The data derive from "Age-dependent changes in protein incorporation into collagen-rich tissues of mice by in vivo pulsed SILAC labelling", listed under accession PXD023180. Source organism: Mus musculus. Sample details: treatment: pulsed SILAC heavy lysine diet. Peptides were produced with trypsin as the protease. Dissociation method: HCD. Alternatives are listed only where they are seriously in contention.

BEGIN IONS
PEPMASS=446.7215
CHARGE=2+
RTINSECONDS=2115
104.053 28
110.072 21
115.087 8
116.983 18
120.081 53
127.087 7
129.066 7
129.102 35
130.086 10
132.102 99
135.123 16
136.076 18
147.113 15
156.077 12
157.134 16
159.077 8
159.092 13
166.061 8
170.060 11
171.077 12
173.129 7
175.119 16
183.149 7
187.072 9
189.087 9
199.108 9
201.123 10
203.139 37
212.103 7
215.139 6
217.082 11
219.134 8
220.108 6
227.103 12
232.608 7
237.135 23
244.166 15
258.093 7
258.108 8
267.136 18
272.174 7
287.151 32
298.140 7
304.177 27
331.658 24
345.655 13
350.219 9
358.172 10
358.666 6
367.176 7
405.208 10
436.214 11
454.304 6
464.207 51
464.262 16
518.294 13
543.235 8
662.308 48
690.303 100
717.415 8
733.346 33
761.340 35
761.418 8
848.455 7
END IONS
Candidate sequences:
#1 FRC(cam)PEAL [tentative, 40%]
#2 FRC(cam)PEAI [tentative, 40%]
Observed mass: 891.428 Da
Peaks accounted for for the first candidate: immonium F (120.081), y1 (132.102), internal PE-CO (199.108), y2 (203.139), internal PE (227.103), internal C(cam)P (258.093), b2-NH3 (287.151), internal PEA (298.140), b2 (304.177), b5^2+ (345.655), a3 (436.214), b3 (464.207), internal RC(cam)PE (543.235), a5 (662.308), b5 (690.303), a6 (733.346), b6 (761.340)